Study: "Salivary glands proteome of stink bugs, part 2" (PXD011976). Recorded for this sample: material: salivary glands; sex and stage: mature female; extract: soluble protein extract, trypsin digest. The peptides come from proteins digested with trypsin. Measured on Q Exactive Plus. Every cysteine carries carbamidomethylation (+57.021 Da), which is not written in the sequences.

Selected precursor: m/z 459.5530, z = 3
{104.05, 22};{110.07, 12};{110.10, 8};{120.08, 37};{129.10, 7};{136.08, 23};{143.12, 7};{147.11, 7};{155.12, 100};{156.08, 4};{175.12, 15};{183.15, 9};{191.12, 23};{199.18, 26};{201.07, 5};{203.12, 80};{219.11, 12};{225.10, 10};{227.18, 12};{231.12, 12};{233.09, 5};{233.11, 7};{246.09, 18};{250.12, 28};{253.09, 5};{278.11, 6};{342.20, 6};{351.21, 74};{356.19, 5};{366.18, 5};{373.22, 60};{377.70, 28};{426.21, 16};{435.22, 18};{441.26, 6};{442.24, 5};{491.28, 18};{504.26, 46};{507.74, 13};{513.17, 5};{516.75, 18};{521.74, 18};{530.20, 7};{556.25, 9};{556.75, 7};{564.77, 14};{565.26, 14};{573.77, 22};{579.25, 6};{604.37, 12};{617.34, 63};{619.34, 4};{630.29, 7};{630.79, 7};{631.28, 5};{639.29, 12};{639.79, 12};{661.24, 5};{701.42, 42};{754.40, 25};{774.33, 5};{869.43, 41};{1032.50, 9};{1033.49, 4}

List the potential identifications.
VMNYN(+0.98)HLMPTR, 99%

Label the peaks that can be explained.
[(175.12, "y1 +R"), (373.22, "y3 +PT"), (504.26, "y4 +M"), (617.34, "y5 +L"), (754.40, "y6 +H"), (377.70, "y6++"), (869.43, "y7 +N(+0.98)"), (435.22, "y7++"), (516.75, "y8++ +Y"), (573.77, "y9++ +N"), (639.29, "y10++ +M"), (231.12, "b2 +VM"), (356.19, "y3-NH3"), (426.21, "y7-H2O++"), (507.74, "y8-H2O++"), (564.77, "y9-H2O++"), (565.26, "y9-NH3++"), (630.29, "y10-H2O++"), (203.12, "a2"), (225.10, "int N(+0.98)H-CO"), (246.09, "int MN"), (250.12, "int NY-CO"), (253.09, "int N(+0.98)H"), (278.11, "int NY"), (366.18, "int N(+0.98)HL"), (530.20, "int NYN(+0.98)H"), (104.05, "imm(M)"), (110.07, "imm(H)"), (136.08, "imm(Y)"), (630.79, "y10-H2O++ 13C"), (639.79, "y10++ 13C")]

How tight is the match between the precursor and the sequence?
m/z (calc) = 459.5532; error = -0.4 ppm.

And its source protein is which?
60S ribosomal protein L27 (NEZAVI_LOCUS5733, A0A9P0H4Z8), residues 74 to 84.